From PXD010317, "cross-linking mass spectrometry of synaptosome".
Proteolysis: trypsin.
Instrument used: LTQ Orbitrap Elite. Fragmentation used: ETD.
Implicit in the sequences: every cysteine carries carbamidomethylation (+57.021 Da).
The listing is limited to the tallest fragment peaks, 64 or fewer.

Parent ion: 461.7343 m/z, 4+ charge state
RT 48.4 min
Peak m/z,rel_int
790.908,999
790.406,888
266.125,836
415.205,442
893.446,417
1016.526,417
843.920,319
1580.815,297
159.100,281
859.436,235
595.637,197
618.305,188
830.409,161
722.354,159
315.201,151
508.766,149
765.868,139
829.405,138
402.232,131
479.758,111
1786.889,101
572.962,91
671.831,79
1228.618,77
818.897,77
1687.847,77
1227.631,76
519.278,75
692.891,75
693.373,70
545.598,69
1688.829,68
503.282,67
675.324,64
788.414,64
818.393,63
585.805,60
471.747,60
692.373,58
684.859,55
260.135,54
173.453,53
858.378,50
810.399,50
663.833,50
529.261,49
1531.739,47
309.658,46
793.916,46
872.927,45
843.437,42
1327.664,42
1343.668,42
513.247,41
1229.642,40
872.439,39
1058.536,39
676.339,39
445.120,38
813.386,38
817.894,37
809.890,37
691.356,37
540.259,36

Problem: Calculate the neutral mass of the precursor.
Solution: 1842.908 Da, where the mass equals 4 times (m/z − 1.00728).

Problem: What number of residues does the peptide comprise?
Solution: The peptide is 17 residues long.

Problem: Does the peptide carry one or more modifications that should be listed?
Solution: Yes, the peptide bears cyclisation to pyroglutamate on the N-terminus.

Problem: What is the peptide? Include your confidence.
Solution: (pyro)-QHRPTPADLGPGDTSRR
Certainty: almost certain

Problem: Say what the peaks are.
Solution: 159.100 [z1+] | 266.125 [c2+] | 309.658 [z5++] | 315.201 [z2+] | 402.232 [z3+] | 415.205 [z8++] | 471.747 [z9++] | 503.282 [z4+] | 508.766 [c9++] | 519.278 [c4+] | 529.261 [z10++] | 572.962 [z16+++] | 585.805 [c11++] | 618.305 [z5+] | 663.833 [z13++] | 671.831 [c13++] | 675.324 [z6+] | 676.339 [z6+H+] | 722.354 [c14++] | 765.868 [c15++] | 788.414 [c7+] | 790.406 [z15++] | 790.908 [z15++ M+1] | 829.405 [z8+] | 830.409 [z8+H+] | 843.920 [c16++] | 1016.526 [c9+] | 1227.631 [c12+] | 1327.664 [z13+H+] | 1580.815 [z15+H+]

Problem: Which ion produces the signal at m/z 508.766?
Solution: The signal at m/z 508.766 corresponds to c9++, namely the first 9 residues (QHRPTPADL), charge 2+.

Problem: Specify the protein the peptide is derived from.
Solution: Centrosomal protein of 170 kDa protein B (Cep170b, Q80U49), residues 1004 to 1020.

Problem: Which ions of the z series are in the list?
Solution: z1, z2, z3, z4, z5, z6, z8, z9, z10, z13, z15 and z16.

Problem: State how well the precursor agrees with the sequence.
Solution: Error -0.2 ppm vs. calculated m/z 461.7344.